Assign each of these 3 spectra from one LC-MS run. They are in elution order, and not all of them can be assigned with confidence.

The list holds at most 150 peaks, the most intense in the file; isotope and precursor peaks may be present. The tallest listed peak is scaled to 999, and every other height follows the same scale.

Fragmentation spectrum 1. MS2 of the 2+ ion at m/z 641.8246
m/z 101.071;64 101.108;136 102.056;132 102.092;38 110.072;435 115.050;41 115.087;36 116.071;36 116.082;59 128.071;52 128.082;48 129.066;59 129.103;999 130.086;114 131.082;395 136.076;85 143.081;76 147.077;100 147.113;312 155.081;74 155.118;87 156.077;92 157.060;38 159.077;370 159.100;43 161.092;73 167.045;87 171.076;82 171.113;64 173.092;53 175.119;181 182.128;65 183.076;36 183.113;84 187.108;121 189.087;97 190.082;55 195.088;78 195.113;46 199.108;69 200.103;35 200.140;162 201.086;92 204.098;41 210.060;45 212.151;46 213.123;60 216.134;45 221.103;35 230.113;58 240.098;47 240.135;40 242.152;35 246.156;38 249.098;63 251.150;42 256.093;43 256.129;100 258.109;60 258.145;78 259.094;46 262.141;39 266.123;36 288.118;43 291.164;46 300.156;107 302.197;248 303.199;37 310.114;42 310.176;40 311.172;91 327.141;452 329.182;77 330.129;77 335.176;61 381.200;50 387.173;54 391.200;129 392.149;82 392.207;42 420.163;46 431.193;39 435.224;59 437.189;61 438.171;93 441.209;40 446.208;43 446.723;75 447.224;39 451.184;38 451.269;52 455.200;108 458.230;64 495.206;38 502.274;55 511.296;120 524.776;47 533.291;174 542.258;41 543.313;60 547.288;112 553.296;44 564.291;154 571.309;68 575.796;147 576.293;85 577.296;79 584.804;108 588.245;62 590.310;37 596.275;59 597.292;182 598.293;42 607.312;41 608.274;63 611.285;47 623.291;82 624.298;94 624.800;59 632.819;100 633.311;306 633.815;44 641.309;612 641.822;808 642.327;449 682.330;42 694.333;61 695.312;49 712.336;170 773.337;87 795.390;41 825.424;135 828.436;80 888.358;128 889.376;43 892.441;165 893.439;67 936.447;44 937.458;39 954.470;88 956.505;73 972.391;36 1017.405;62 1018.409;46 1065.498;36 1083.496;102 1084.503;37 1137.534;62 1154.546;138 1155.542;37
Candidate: KAEELAK(cm)QHGN (moderate, 75%)
Ion assignments: 101.071 is imm(Q), 101.108 is a1, 102.056 is imm(E), 110.072 is imm(H), 115.050 is y1-H2O, 182.128 is b2-H2O, 183.113 is b2-NH3, 190.082 is y2, 200.140 is b2, 310.114 is y3-NH3, 311.172 is b3-H2O, 327.141 is y3, 329.182 is b3, 330.129 is int. AEE, 437.189 is y4-H2O, 438.171 is y4-NH3, 455.200 is y4, 458.230 is b4, 542.258 is y9²⁺, 543.313 is a5, 547.288 is b9²⁺, 553.296 is b5-H2O, 571.309 is b5, 575.796 is b10²⁺, 576.293 is b10²⁺ M+1, 632.819 is p-H2O²⁺, 633.311 is p-NH3²⁺, 633.815 is p-NH3²⁺ M+1, 641.822 is p²⁺, 642.327 is p²⁺ M+1, 695.312 is y6-NH3, 712.336 is y6, 825.424 is y7, 828.436 is b7, 936.447 is y8-H2O, 937.458 is y8-H2O M+1, 954.470 is y8, 956.505 is b8, 1065.498 is y9-H2O, 1083.496 is y9, 1084.503 is y9 M+1, 1154.546 is y10, 1155.542 is y10 M+1

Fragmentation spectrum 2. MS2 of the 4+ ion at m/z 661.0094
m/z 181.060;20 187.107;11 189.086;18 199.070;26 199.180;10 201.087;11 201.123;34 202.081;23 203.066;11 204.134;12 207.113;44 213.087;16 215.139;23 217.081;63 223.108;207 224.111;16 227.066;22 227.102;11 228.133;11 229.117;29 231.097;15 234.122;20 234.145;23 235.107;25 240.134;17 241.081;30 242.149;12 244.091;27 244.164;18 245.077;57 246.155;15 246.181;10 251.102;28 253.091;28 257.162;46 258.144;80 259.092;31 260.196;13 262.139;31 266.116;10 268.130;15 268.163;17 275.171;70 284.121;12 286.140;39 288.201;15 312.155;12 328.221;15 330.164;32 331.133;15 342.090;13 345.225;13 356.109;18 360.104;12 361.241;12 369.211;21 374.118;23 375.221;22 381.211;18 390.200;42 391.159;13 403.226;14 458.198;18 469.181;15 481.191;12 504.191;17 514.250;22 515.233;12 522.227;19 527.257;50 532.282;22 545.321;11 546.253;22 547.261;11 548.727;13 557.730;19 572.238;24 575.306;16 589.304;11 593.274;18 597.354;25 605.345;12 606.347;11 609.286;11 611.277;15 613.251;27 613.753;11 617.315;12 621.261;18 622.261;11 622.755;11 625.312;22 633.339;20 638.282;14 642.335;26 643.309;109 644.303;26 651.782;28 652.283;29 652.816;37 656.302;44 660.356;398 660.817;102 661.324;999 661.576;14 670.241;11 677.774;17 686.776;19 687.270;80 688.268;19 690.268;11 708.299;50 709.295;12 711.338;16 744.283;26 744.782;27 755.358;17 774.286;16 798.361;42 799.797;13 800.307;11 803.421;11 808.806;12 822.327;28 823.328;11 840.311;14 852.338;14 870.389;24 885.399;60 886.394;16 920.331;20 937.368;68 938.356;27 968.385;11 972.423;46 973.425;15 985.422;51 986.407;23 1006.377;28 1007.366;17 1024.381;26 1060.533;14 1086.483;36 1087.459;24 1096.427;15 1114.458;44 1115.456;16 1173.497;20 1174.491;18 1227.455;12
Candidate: SYDRADNDSEDEEEDDVEHDQK via the M+1 peak (very strong, 99%)
Mods: none | Chemical formula: C103H150N30O52 | Matched intensity: 27% | Cleavages seen: 17 of 21 | Source protein: Chitin-binding domain protein cbd-1 (cbd-1, O45599)
Ion assignments: 223.108 is a2, 224.111 is a2 M+1, 251.102 is b2, 257.162 is y2-H2O, 258.144 is y2-NH3, 275.171 is y2, 342.090 is int. EDD-H2O, 356.109 is int. EDE-H2O, 360.104 is int. EDD, 374.118 is int. EDE, 390.200 is y3, 458.198 is int. DRAD, 469.181 is b8²⁺, 504.191 is b9-NH3²⁺, 522.227 is b4, 527.257 is y4, 548.727 is y9-H2O²⁺, 557.730 is y9²⁺, 593.274 is b5, 613.251 is y10-H2O²⁺, 613.753 is y10-H2O²⁺ M+1, 638.282 is y5-H2O, 656.302 is y5, 677.774 is y11-H2O²⁺, 686.776 is y11²⁺, 708.299 is b6, 744.283 is y12²⁺, 744.782 is y12²⁺ M+1, 755.358 is y6, 799.797 is y13-H2O²⁺, 808.806 is y13²⁺, 822.327 is b7, 823.328 is b7 M+1, 852.338 is y14²⁺, 870.389 is y7, 920.331 is b8-NH3, 937.368 is b8, 968.385 is y8-NH3, 985.422 is y8, 1006.377 is b9-H2O, 1007.366 is b9-NH3, 1024.381 is b9, 1114.458 is y9, 1115.456 is y9 M+1

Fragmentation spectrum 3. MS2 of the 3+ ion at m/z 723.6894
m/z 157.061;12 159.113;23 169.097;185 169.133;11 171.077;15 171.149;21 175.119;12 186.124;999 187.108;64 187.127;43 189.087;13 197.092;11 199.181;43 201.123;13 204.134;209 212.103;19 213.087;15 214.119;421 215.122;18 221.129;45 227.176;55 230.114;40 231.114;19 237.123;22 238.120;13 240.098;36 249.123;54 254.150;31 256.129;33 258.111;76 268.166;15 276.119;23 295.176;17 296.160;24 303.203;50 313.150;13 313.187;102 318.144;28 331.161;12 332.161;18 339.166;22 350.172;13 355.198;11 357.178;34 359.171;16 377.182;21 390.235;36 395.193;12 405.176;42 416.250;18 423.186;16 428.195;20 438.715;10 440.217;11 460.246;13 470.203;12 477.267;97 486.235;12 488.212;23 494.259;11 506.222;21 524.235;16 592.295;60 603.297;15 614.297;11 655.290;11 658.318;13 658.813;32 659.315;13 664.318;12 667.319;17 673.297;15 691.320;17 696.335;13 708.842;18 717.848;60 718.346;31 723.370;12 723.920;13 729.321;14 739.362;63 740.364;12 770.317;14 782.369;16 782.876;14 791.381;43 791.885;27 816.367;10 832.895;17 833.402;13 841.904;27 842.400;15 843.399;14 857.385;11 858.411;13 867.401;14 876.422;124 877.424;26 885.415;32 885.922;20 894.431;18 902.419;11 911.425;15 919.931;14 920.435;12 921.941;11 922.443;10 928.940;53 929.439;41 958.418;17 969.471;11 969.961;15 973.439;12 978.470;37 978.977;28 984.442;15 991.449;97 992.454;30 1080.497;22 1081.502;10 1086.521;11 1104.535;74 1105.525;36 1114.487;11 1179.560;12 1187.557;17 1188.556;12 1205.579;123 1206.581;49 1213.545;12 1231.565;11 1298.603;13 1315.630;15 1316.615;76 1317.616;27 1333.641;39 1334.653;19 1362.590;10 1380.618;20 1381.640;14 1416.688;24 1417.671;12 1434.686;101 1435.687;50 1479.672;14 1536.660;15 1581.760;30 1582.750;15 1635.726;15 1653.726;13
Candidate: NVVSSTFTQTLDHFDSSVGK (very strong, 99%)
Mods: none | Chemical formula: C94H145N25O34 | Matched intensity: 75% | Cleavages seen: 17 of 19 | Source protein: Putative serine protease K12H4.7 (K12H4.7, P34528)
Ion assignments: 171.077 is int. ST-H2O, 186.124 is a2, 187.108 is y2-NH3, 187.127 is a2 M+1, 189.087 is int. ST, 197.092 is b2-NH3, 204.134 is y2, 212.103 is int. TQ-H2O, 214.119 is b2, 215.122 is b2 M+1, 221.129 is int. TF-CO, 230.114 is int. TQ, 231.114 is int. TF-H2O, 249.123 is int. TF, 258.111 is int. SST-H2O, 276.119 is int. SST, 295.176 is b3-H2O, 296.160 is b3-NH3, 303.203 is y3, 313.150 is int. TQT-H2O, 313.187 is b3, 331.161 is int. TQT, 332.161 is int. TFT-H2O, 350.172 is int. TFT, 359.171 is int. FTQ-H2O, 377.182 is int. FTQ, 390.235 is y4, 423.186 is int. SSTF, 438.715 is y8²⁺, 460.246 is y5-NH3, 477.267 is y5, 592.295 is y6, 603.297 is y11²⁺, 658.318 is y12-H2O²⁺, 658.813 is y12-NH3²⁺, 659.315 is y12-NH3²⁺ M+1, 667.319 is y12²⁺, 708.842 is y13-H2O²⁺, 717.848 is y13²⁺, 718.346 is y13²⁺ M+1, 739.362 is y7, 740.364 is y7 M+1, 782.369 is y14-H2O²⁺, 782.876 is y14-H2O²⁺ M+1, 791.381 is y14²⁺, 791.885 is y14²⁺ M+1, 832.895 is y15-H2O²⁺, 833.402 is y15-H2O²⁺ M+1, 841.904 is y15²⁺, 842.400 is y15²⁺ M+1, 858.411 is y8-H2O, 876.422 is y8, 877.424 is y8 M+1, 885.415 is y16²⁺, 885.922 is y16²⁺ M+1, 919.931 is y17-H2O²⁺, 920.435 is y17-H2O²⁺ M+1, 928.940 is y17²⁺, 929.439 is y17²⁺ M+1, 969.471 is y18-H2O²⁺, 969.961 is y18-NH3²⁺, 973.439 is y9-H2O, 978.470 is y18²⁺, 978.977 is y18²⁺ M+1, 991.449 is y9, 992.454 is y9 M+1, 1086.521 is y10-H2O, 1104.535 is y10, 1205.579 is y11, 1206.581 is y11 M+1, 1315.630 is y12-H2O, 1316.615 is y12-NH3, 1317.616 is y12-NH3 M+1, 1333.641 is y12, 1334.653 is y12 M+1, 1416.688 is y13-H2O, 1417.671 is y13-NH3, 1434.686 is y13, 1435.687 is y13 M+1, 1581.760 is y14

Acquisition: The study covers Caenorhabditis elegans and Homo sapiens. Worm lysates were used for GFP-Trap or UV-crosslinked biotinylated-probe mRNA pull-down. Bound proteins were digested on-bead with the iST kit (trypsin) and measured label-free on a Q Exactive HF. Digestion: trypsin. Measured on Q Exactive HF (HCD).